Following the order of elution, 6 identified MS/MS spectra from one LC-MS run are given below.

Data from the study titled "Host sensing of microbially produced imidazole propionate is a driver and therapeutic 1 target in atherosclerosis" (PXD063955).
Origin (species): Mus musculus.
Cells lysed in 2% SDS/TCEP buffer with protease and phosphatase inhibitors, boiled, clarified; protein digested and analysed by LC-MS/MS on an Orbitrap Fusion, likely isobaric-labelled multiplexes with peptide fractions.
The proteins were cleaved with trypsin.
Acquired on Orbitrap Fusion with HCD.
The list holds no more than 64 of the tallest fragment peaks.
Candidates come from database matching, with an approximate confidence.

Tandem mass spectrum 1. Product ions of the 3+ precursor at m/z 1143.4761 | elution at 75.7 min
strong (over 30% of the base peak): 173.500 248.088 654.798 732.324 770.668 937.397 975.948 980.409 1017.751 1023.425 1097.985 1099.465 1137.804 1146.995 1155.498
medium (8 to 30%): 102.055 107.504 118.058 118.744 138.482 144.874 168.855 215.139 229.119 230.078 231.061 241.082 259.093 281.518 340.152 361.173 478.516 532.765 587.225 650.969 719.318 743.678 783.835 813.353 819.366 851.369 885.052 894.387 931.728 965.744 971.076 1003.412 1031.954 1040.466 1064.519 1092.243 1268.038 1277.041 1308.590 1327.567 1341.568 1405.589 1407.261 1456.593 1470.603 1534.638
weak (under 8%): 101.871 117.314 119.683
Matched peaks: 248.088 y2 | 361.173 y3 | 1064.519 b6 | 532.765 b6 2+ | 1308.590 b8 | 654.798 b8 2+ | 719.318 b9 2+ | 783.835 b10 2+ | 975.948 b13 2+ | 1040.466 b14 2+ | 1097.985 b15 2+ | 1155.498 b16 2+ | 1405.589 b20 2+ | 1534.638 b22 2+ | 230.078 y2-H2O | 231.061 y2-NH3 | 1031.954 b14-NH3 2+ | 1146.995 b16-NH3 2+ | 1268.038 b18-NH3 2+ | 1137.804 p-NH3 3+ | 102.055 immonium E
Assignment: [+304.2071]-SREEEEEDEERLDEDDQNEEEEIDN
Est. probability: 0.90
Also possible: -
Mass error: -1.1 ppm | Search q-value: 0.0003 | Source protein: DNA polymerase epsilon subunit 3 (Pole3, A0A0R4J091) | Residues: 121-145

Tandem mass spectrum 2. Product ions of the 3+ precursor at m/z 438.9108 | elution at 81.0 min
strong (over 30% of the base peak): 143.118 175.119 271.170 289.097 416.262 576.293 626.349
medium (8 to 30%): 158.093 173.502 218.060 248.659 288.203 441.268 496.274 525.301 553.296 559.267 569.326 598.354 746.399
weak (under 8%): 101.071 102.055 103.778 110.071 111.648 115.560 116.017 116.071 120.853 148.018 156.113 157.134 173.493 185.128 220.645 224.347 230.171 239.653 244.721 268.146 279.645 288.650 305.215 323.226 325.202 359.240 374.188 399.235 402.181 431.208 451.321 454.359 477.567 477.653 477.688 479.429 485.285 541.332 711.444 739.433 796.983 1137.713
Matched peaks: 175.119 y1 | 288.203 y2 | 359.240 y3 | 416.262 y4 | 576.293 y5 | 288.650 y5 2+ | 746.399 y7 | 569.326 b2 | 626.349 b3 | 739.433 b4 | 158.093 y1-NH3 | 399.235 y4-NH3 | 559.267 y5-NH3 | 541.332 a2 | 598.354 a3 | 157.134 int. AI-CO | 185.128 int. AI | 218.060 int. C[+57.0215]G | 289.097 int. C[+57.0215]GA | 402.181 int. IC[+57.0215]GA | 305.215 whole tag
Assignment: [+304.2071]-TYGIC[+57.0215]GAIR
Est. probability: 0.99
Also possible: -
Mass error: +1.5 ppm | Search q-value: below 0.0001

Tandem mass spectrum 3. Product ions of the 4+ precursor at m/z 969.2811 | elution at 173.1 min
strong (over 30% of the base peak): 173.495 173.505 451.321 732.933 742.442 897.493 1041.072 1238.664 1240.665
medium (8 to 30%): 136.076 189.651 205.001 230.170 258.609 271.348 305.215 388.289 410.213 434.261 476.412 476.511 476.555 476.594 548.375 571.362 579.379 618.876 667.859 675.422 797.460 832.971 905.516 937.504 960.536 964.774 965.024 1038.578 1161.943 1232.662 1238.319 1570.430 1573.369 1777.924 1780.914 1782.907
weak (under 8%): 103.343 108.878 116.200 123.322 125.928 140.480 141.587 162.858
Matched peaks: 451.321 y1 | 571.362 y4 2+ | 1041.072 y12 2+ | 434.261 b1 | 618.876 b5 2+ | 675.422 b6 2+ | 732.933 b7 2+ | 797.460 b8 2+ | 832.971 b9 2+ | 897.493 b10 2+ | 937.504 b11-NH3 2+ | 964.774 p-H2O 4+ | 965.024 p-NH3 4+ | 305.215 whole tag
Assignment: [+304.2071]-EEQLK[+304.2071]IDEAEPLNDEELEEK[+304.2071]EK[+304.2071]
Est. probability: 0.90
Also possible: -
Mass error: +1.6 ppm | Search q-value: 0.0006 | Source protein: SWI/SNF-related matrix-associated actin-dependent regulator of chromatin subfamily A member 5 (Smarca5, Q91ZW3) | Residues: 814-835

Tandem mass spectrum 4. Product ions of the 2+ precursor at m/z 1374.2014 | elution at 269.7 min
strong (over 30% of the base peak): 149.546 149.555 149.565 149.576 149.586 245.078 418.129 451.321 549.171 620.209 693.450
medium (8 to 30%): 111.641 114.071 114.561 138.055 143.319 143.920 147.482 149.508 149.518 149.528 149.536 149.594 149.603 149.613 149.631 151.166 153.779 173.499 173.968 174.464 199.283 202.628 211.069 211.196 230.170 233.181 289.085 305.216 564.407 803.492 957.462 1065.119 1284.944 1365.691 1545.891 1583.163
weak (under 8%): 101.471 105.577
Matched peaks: 451.321 y1 | 564.407 y2 | 693.450 y3 | 289.085 b2 | 418.129 b3 | 549.171 b4 | 620.209 b5 | 1365.691 p-NH3 2+ | 305.216 whole tag
Assignment: [+42.0106]-MDEMATTQISK[+304.2071]DELDELK[+304.2071]
Est. probability: 0.90
Also possible: -
Mass error: -0.7 ppm | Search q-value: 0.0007 | Source protein: Plastin-3 (Pls3, Q99K51) | Residues: 1-18

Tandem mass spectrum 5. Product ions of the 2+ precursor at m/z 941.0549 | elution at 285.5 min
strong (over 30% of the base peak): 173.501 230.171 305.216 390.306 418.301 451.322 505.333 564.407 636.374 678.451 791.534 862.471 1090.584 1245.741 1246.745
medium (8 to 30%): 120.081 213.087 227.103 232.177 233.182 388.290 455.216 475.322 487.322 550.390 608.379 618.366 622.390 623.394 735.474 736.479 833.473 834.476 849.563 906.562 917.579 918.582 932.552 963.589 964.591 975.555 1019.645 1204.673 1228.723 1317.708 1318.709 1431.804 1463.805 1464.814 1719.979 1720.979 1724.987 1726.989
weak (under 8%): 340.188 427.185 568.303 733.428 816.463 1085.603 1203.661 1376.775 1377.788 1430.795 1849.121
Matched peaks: 451.322 y1 | 564.407 y2 | 678.451 y3 | 791.534 y4 | 906.562 y5 | 1019.645 y6 | 1245.741 y8 | 1376.775 y9 | 1463.805 y10 | 418.301 b1 | 505.333 b2 | 636.374 b3 | 733.428 b4 | 862.471 b5 | 975.555 b6 | 1090.584 b7 | 1203.661 b8 | 1317.708 b9 | 1430.795 b10 | 1228.723 y8-NH3 | 487.322 b2-H2O | 618.366 b3-H2O | 390.306 a1 | 608.379 a3 | 834.476 a5 | 932.552 p-NH3 2+ | 227.103 int. PE | 340.188 int. PEI | 455.216 int. PEID | 568.303 int. PEIDL | 305.216 whole tag | 1246.745 y8 isotope | 1318.709 b9 isotope | 1377.788 y9 isotope | 1431.804 b10 isotope
Assignment: [+304.2071]-ISMPEIDLNLK[+304.2071]
Est. probability: 0.99
Also possible: -
Mass error: +0.8 ppm | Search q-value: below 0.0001 | Source protein: AHNAK nucleoprotein (Ahnak, E9Q616)

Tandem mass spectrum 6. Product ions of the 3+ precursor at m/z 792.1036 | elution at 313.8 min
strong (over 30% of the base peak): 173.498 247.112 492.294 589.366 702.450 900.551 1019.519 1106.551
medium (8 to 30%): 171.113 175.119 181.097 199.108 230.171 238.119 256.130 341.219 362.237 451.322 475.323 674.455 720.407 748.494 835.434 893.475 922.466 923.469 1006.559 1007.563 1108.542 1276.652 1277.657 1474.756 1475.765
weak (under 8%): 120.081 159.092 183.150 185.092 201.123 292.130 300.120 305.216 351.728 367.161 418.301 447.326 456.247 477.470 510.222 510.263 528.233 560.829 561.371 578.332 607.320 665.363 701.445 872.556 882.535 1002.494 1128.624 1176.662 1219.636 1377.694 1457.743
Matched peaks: 175.119 y1 | 492.294 y4 | 607.320 y5 | 720.407 y6 | 835.434 y7 | 922.466 y8 | 1019.519 y9 | 510.263 y9 2+ | 1106.551 y10 | 1219.636 y11 | 1276.652 y12 | 1377.694 y13 | 1474.756 y14 | 893.475 y17 2+ | 362.237 b1 | 475.323 b2 | 589.366 b3 | 702.450 b4 | 900.551 b6 | 1002.494 y9-NH3 | 1457.743 y14-NH3 | 882.535 b6-H2O | 447.326 a2 | 561.371 a3 | 674.455 a4 | 872.556 a6 | 171.113 int. GL | 181.097 int. PT-H2O | 185.092 int. SP | 199.108 int. PT | 201.123 int. LS | 238.119 int. PTG-H2O | 256.130 int. PTG | 300.120 int. PSD | 341.219 int. INL | 456.247 int. PTGLS | 528.233 int. PSDLD | 120.081 immonium F | 305.216 whole tag | 923.469 y8 isotope | 1475.765 y14 isotope
Assignment: [+304.2071]-GINLPTPTGLSPSDLDAFVR
Est. probability: 0.99
Also possible: -
Mass error: +1.1 ppm | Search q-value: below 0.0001 | Source protein: Coiled-coil and C2 domain-containing protein 1A (Cc2d1a, Q8K1A6) | Residues: 657-676